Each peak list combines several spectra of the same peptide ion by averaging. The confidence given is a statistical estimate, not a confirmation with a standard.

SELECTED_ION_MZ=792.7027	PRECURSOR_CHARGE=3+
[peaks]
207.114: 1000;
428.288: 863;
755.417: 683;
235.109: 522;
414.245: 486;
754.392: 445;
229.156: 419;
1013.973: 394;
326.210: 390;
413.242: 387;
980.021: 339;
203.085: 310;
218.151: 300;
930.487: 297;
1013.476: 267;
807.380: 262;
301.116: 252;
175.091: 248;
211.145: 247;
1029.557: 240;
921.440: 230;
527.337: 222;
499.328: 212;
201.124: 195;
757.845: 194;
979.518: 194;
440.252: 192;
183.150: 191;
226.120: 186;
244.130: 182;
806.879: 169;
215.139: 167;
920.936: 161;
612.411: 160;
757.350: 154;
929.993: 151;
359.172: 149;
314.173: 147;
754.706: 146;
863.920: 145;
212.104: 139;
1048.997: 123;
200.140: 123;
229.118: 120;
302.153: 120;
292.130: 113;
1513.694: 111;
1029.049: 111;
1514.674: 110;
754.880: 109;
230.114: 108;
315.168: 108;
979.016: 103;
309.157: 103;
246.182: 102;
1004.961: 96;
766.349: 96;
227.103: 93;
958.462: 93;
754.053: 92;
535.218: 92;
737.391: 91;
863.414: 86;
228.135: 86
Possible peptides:
  YAGQDIVSNASC[Carbamidomethyl]TTNC[Carbamidomethyl]LAPLAK with a sodium ion in place of a proton (+21.982 Da) (unlocalised) | 60%
Fragment annotation: {"207.114": "a2", "235.109": "b2", "807.380": "y15-NH3²⁺ isotope", "921.440": "y17²⁺", "806.879": "y15-NH3²⁺", "292.130": "b3", "535.218": "b5"}

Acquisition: Sample: Escherichia coli. The fragments were produced by HCD.